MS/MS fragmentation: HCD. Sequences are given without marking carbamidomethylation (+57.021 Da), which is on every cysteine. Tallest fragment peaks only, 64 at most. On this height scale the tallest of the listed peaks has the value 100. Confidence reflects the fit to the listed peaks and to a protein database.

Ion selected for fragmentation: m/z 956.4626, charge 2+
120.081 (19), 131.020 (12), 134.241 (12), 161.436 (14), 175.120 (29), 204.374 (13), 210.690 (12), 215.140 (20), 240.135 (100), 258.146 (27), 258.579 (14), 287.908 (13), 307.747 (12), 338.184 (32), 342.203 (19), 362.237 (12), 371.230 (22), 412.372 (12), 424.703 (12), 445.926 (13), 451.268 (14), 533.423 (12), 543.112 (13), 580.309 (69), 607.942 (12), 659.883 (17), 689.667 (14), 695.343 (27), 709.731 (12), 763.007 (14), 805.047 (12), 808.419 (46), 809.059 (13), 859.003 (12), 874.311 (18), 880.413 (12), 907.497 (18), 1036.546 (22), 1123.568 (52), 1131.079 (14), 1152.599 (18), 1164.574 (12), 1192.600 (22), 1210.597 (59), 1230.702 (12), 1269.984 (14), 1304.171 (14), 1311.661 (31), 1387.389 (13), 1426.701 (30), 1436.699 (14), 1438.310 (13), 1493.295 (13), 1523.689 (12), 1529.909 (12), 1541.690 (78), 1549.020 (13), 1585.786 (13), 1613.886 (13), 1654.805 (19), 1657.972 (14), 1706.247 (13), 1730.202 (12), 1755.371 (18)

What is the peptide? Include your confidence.
(carb)-TLIDDTSSEVLDELYR
ID confidence: 0.99
Runners-up: nothing close

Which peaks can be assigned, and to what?
175.12 [y1], 240.14 [b2-H2O], 258.15 [b2], 338.18 [y2], 342.20 [internal-LID], 371.23 [b3], 451.27 [y3], 580.31 [y4], 695.34 [y5], 808.42 [y6], 907.50 [y7], 1036.55 [y8], 1123.57 [y9], 1192.60 [y10-H2O], 1210.60 [y10], 1311.66 [y11], 1523.69 [y13-H2O], 1541.69 [y13], 1654.81 [y14]

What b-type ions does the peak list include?
b2 and b3.

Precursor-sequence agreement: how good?
The error is -0.1 ppm relative to the theoretical m/z of 956.4627.